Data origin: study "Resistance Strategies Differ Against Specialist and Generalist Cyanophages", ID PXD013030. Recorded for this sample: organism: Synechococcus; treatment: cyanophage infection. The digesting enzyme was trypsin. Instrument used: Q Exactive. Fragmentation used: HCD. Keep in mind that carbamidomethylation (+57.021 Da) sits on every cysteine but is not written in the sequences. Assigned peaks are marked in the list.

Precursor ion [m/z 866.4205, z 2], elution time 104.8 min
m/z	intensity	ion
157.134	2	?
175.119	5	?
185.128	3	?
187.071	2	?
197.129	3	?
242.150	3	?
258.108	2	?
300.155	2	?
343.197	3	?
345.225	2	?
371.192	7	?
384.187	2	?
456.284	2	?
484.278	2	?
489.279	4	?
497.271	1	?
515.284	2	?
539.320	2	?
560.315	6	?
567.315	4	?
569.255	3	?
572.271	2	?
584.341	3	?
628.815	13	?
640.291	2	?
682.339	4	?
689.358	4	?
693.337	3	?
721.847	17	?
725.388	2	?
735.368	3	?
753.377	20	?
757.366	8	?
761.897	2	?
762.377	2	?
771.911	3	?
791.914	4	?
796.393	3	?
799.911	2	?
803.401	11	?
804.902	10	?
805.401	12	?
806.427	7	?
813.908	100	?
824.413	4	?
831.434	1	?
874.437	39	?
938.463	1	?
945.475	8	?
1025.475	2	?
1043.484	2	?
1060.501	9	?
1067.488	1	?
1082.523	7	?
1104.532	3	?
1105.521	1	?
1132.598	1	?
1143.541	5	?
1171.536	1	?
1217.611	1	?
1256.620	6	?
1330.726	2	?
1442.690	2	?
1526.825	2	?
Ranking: unidentified
Measured neutral mass: 1730.826 Da